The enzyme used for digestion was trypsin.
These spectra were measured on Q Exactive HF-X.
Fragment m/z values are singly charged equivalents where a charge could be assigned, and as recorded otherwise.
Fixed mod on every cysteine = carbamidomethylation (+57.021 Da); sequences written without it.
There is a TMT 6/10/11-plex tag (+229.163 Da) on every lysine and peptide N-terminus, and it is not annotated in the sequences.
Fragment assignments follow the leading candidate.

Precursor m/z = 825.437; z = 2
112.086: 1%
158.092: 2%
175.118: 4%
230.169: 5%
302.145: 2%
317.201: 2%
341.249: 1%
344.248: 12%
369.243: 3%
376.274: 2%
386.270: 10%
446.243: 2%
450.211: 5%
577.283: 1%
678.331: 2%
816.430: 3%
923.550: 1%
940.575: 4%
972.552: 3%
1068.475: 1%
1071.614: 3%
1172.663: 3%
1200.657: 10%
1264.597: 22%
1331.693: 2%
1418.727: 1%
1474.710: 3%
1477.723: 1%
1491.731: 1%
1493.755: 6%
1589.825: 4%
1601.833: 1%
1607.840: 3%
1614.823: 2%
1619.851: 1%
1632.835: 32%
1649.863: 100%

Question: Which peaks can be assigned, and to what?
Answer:
ion	m/z
Imm-R-NH3	112.086
y1-NH3	158.092
y1	175.118
whole tag	230.169
y3-NH3	302.145
b1	386.270
y4	450.211
prec-H2O++	816.430
b7-NH3	923.550
b7	940.575
y10	1068.475
b8	1071.614
a9	1172.663
b9	1200.657
y12	1264.597
b10	1331.693
b11	1418.727
prec	1649.863

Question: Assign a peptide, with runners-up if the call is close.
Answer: RPVSSIAMEMSGR (confident)